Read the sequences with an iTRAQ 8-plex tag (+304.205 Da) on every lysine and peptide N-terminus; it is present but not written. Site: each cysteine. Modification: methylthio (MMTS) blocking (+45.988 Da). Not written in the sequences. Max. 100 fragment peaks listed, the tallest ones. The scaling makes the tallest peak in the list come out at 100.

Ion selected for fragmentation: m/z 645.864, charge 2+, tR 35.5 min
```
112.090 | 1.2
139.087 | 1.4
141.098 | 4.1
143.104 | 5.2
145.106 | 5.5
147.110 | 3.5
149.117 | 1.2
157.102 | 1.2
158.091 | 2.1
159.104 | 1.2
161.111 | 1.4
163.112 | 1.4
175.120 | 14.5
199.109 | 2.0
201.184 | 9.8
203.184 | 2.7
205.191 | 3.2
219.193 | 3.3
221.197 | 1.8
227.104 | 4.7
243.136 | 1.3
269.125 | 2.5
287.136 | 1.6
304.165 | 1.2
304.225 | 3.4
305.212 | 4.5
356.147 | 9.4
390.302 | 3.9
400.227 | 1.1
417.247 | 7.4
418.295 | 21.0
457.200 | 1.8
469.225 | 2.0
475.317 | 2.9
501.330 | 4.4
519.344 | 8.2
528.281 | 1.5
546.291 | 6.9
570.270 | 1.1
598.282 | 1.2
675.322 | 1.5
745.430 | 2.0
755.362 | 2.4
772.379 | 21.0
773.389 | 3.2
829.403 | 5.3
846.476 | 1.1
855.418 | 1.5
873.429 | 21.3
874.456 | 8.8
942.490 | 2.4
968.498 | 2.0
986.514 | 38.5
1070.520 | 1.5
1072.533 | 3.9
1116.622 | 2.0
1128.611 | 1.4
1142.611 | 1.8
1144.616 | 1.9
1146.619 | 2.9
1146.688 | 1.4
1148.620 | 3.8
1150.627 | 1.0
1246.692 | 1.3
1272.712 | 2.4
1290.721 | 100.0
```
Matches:
#1 LTPEEIER (0.98)
Matched intensity: 62% | Measured neutral mass: 1289.713 Da | Order not shown by the fragments: none
Fragment annotation: 158.091 (y1-17), 175.120 (y1), 287.136 (y2-17), 304.165 (y2), 305.212 (intact tag), 356.147 (int. PEE), 390.302 (a1), 400.227 (y3-17), 417.247 (y3), 418.295 (b1), 469.225 (int. PEEI), 501.330 (b2-18), 519.344 (b2), 528.281 (y4-18), 546.291 (y4), 675.322 (y5), 745.430 (b4), 755.362 (y6-17), 772.379 (y6), 773.389 (y6 M+1), 855.418 (y7-18), 873.429 (y7), 1116.622 (b7), 1290.721 (precursor)

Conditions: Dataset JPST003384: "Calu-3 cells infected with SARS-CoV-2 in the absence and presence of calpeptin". Sample origin: Homo sapiens. The study examines how the proteome of the human lung adenocarcinoma cell line Calu-3 changes on SARS-CoV-2 infection. Infection was done with and without calpeptin, a cysteine protease inhibitor that acts on the viral protease Mpro and on host cathepsin L and calpain. Each sample was fractionated, apparently by cation exchange, and the fractions were analysed by LC-MS/MS. Sample conditions: strain: Calu-3; material: cells. Peptides were produced with trypsin as the protease. The experiment used TripleTOF 5600 as its mass spectrometer.